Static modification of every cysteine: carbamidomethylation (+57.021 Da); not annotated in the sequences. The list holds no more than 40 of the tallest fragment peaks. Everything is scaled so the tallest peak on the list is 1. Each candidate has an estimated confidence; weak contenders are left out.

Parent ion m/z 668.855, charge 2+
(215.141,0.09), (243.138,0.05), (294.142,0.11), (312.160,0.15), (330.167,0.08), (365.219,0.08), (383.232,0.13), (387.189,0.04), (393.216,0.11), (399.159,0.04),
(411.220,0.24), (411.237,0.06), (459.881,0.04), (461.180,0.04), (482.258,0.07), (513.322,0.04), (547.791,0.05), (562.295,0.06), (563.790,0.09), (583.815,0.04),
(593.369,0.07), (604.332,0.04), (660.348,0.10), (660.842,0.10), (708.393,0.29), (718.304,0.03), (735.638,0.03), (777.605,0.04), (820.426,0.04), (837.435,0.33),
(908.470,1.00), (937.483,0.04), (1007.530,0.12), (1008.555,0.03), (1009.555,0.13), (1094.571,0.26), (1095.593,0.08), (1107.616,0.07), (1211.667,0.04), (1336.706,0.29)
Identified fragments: 593.369: y5, 708.393: y6 +D, 837.435: y7 +E, 908.470: y8 +A, 1007.530: y9 +V, 1094.571: y10 +S, 547.791: y10++, 604.332: y11++ +L, 243.138: b2 +EL, 330.167: b3 +S, 312.160: b3-H2O, 411.220: b4-H2O, 482.258: b5-H2O, 215.141: a2, 660.348: precursor-NH3++, 1336.706: precursor, 387.189: SVAE internal
Rank 1: ELSVAEDSFLVK, 0.99
Modified residues: none; Elemental formula: C60H97N13O21; Bond coverage: 7 of 11; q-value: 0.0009; Taxon: Bos taurus; Order not shown by the fragments: S8-K12

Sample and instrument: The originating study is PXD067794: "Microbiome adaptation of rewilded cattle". The sample is from Bos taurus. Sample details: material: feces; setting: rewilded free-ranging herd, forest and coastal foraging; extract: microbial cell protein, in-gel tryptic digest. Cleavage enzyme: trypsin. The mass spectrometer was timsTOF Pro.